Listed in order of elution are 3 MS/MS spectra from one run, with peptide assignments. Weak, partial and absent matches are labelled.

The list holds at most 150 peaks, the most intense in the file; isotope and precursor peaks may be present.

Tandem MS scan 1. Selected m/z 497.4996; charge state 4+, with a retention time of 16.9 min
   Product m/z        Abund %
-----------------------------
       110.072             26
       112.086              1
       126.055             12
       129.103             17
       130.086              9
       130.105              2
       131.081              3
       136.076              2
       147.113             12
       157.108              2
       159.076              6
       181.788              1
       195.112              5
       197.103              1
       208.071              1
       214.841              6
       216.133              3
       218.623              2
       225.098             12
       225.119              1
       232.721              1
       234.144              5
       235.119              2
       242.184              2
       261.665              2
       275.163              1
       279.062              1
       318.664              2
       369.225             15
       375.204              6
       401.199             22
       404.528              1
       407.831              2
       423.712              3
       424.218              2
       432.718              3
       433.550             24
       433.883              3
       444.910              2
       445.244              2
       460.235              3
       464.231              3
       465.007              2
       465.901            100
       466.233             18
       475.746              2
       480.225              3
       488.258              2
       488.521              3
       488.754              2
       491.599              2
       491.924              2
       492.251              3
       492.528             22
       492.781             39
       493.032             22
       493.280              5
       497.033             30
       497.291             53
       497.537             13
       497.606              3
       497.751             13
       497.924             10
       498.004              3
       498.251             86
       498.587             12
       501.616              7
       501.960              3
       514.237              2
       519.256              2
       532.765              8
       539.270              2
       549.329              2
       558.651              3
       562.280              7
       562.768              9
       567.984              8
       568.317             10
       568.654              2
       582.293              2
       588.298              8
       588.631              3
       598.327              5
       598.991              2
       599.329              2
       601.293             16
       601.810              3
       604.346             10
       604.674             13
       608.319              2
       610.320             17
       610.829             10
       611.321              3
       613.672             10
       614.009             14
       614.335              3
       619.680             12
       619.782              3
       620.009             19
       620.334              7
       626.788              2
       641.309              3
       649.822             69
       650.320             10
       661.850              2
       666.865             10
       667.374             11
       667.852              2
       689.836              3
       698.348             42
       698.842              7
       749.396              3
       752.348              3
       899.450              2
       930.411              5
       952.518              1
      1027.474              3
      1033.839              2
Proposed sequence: SHGRTPLTSADEHNIHSK
Conf.: high
Also possible: nothing close
Protein: Centrosomal protein of 170 kDa (Cep170, Q6A065)
Residues: 1040-1057
Precursor neutral mass: 1985.969 Da
Peak annotations: 110.072 is imm(H), 112.086 is imm(R-NH3), 129.103 is y1-H2O, 130.086 is y1-NH3, 130.105 is y1-H2O iso1, 147.113 is y1, 197.103 is a2, 216.133 is y2-H2O, 225.098 is b2, 234.144 is y2, 318.664 is b6^2+, 375.204 is b7^2+, 423.712 is y7-H2O^2+, 424.218 is y7-H2O^2+ iso1, 432.718 is y7^2+, 460.235 is b9-H2O^2+, 539.270 is b5, 562.280 is b11^2+, 588.298 is y16^3+, 588.631 is y16^3+ iso1, 598.327 is y5, 599.329 is y5 iso1, 619.782 is y11^2+, 626.788 is b12^2+, 749.396 is b7, 752.348 is b14^2+

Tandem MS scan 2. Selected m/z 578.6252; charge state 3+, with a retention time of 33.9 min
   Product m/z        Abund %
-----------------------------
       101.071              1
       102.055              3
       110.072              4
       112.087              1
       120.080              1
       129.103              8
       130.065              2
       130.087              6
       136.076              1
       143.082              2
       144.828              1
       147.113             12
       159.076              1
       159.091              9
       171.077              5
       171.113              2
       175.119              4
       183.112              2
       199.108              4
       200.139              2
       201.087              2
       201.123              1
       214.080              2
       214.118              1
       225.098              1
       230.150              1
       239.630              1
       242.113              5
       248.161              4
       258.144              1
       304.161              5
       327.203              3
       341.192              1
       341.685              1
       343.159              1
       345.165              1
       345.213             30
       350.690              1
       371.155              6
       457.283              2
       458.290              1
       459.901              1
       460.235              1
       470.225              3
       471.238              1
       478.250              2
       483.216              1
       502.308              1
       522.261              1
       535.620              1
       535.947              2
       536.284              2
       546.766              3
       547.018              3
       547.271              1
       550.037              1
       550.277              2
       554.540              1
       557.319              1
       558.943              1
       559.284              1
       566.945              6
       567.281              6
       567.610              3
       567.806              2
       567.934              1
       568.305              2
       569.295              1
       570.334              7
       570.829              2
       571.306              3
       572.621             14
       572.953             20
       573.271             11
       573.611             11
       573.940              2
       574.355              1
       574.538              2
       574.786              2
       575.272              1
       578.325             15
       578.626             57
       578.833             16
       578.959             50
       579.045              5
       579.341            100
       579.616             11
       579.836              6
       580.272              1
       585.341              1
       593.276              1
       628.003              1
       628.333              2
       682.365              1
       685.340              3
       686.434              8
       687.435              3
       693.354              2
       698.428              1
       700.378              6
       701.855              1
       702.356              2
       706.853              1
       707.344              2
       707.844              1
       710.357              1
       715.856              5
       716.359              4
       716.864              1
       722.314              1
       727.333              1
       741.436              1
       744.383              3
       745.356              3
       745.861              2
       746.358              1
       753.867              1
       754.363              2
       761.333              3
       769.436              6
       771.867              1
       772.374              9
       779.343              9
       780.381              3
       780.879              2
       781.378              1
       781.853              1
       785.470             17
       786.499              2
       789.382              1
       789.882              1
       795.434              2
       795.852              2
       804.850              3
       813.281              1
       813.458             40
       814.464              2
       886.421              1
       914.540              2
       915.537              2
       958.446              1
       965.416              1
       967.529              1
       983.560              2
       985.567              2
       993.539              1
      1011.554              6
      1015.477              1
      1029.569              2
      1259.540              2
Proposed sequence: QVENERRELFEER
Conf.: moderate
Also possible: nothing close
Precursor neutral mass: 1732.854 Da
Peak annotations: 101.071 is a1, 102.055 is imm(E), 112.087 is imm(R-NH3), 120.080 is imm(F), 175.119 is y1, 200.139 is a2, 304.161 is y2, 459.901 is y10^3+, 460.235 is y10^3+ iso1, 559.284 is y8-NH3^2+, 567.806 is y8^2+, 568.305 is y8^2+ iso1, 569.295 is b9-NH3^2+, 572.621 is parent-H2O^3+, 572.953 is parent-NH3^3+, 578.626 is parent^3+, 578.959 is parent^3+ iso1, 580.272 is y4, 693.354 is y5, 706.853 is b11-H2O^2+, 707.344 is b11-NH3^2+, 707.844 is b11-NH3^2+ iso1, 715.856 is b11^2+, 716.359 is b11^2+ iso1, 716.864 is b11^2+ iso2, 745.356 is y11-NH3^2+, 745.861 is y11-NH3^2+ iso1, 746.358 is y11-NH3^2+ iso2, 753.867 is y11^2+, 771.867 is b12-NH3^2+, 780.381 is b12^2+, 780.879 is b12^2+ iso1, 781.378 is b12^2+ iso2
Probable second peptide in the scan: WRVENSWGEDHGHK/3 at m/z 579.60, with 147.113 is y1, 341.192 is y3, 478.250 is y4, 593.276 is y5, 685.340 is b5, 772.374 is b6, 779.343 is y7, 1015.477 is b8, 1259.540 is b10

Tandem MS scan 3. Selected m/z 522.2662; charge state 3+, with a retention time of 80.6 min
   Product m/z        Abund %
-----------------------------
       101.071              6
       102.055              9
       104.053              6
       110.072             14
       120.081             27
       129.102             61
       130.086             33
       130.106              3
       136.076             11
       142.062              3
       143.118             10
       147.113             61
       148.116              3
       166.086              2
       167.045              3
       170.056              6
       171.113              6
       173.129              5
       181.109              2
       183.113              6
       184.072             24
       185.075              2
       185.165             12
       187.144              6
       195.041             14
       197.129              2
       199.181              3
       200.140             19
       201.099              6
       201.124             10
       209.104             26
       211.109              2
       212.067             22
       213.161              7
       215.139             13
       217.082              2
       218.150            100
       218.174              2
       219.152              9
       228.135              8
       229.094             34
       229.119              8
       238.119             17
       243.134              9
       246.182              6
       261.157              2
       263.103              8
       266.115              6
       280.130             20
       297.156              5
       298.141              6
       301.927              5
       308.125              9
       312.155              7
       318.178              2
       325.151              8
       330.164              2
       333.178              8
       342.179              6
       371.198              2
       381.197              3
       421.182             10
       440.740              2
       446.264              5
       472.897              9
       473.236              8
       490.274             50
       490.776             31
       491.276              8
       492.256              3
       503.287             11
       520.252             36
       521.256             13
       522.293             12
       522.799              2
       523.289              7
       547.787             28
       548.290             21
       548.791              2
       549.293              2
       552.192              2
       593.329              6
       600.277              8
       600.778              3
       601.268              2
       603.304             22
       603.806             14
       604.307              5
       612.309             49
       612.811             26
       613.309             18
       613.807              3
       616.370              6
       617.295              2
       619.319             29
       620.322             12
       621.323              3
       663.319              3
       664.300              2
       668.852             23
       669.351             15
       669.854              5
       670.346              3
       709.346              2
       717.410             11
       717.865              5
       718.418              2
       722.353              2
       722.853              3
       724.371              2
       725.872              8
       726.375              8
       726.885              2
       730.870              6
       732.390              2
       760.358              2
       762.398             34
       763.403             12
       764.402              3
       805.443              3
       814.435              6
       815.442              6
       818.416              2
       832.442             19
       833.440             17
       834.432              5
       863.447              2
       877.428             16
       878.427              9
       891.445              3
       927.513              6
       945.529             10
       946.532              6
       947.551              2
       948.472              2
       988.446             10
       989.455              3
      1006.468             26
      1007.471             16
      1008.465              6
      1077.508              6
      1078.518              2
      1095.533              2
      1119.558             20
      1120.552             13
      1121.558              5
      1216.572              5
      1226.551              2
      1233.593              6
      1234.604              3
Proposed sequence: NNIEDVRMFLDAK
Conf.: very high
Also possible: nothing close
Protein: Cyclin-G-associated kinase (Gak, Q99KY4)
Residues: 431-443
Precursor neutral mass: 1563.777 Da
Peak annotations: 102.055 is imm(E), 104.053 is imm(M), 120.081 is imm(F), 129.102 is y1-H2O, 130.086 is y1-NH3, 130.106 is y1-H2O iso1, 147.113 is y1, 148.116 is y1 iso1, 200.140 is y2-H2O, 201.099 is a2, 201.124 is y2-NH3, 212.067 is b2-NH3, 215.139 is internal IE-CO, 218.150 is y2, 219.152 is y2 iso1, 228.135 is internal NI, 229.094 is b2, 229.119 is internal LD, 243.134 is internal IE, 325.151 is b3-NH3, 333.178 is y3, 342.179 is b3, 440.740 is y7^2+, 446.264 is y4, 490.274 is y8^2+, 490.776 is y8^2+ iso1, 491.276 is y8^2+ iso2, 547.787 is y9^2+, 548.290 is y9^2+ iso1, 548.791 is y9^2+ iso2, 549.293 is y9^2+ iso3, 593.329 is y5, 603.304 is y10-H2O^2+, 603.806 is y10-H2O^2+ iso1, 604.307 is y10-H2O^2+ iso2, 612.309 is y10^2+, 612.811 is y10^2+ iso1, 613.309 is y10^2+ iso2, 613.807 is y10^2+ iso3, 668.852 is y11^2+, 669.351 is y11^2+ iso1, 669.854 is y11^2+ iso2, 724.371 is y6, 725.872 is y12^2+, 726.375 is y12^2+ iso1, 863.447 is y7-NH3

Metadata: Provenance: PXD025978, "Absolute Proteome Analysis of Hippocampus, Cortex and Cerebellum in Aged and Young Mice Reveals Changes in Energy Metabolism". This sample is of Mus musculus origin. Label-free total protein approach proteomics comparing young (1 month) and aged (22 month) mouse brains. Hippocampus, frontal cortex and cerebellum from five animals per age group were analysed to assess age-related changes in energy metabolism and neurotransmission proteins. Conditions of this sample: strain: C57BL/10J; extract: SDS lysate, MED FASP LysC and trypsin digest. Digestion protease: trypsin. Instrument = Q Exactive HF; fragmentation = HCD.